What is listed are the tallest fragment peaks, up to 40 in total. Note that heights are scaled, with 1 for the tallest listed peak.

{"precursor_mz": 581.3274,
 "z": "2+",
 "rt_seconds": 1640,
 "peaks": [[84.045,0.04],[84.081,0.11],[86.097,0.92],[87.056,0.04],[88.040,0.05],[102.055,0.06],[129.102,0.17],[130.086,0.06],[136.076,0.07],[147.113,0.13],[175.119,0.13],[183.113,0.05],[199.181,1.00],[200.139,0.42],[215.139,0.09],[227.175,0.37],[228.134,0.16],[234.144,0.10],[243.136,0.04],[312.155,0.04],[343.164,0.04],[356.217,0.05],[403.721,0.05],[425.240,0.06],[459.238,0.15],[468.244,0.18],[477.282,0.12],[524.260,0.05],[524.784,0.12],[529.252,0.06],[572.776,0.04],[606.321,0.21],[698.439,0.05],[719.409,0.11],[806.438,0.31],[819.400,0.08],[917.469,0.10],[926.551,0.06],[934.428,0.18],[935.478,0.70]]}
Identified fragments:
175.119,y(1)
477.282,y(4)
606.321,y(5)
719.409,y(6)
806.438,y(7)
403.721,y(7)^2
935.478,y(8)
468.244,y(8)^2
524.784,y(9)^2
227.175,b(2)
356.217,b(3)
917.469,y(8)-H2O
459.238,y(8)-H2O^2
425.240,b(4)-H2O
199.181,a(2)
215.139,int(IE-CO)
243.136,int(IE)
84.045,imm. E-H2O
84.081,imm. K-NH3
86.097,imm. L/I
102.055,imm. E
Candidates, best first:
#1 LIESIESSKR (99%)
Molecular formula: C49H88N14O18
Calculated monoisotopic mass: 1160.6401 Da
Intensity explained: 72%
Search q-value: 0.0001
From protein: SALP-1 (GL50803_004410, E2RUA1)
Organism: Giardia intestinalis
Neutral mass: 1160.640 Da

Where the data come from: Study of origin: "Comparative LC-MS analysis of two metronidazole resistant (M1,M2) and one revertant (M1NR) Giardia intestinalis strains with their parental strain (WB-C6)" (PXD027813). Organism of origin: Giardia lamblia ATCC 50803. Protease used: trypsin. Instrument: Q Exactive Plus, HCD.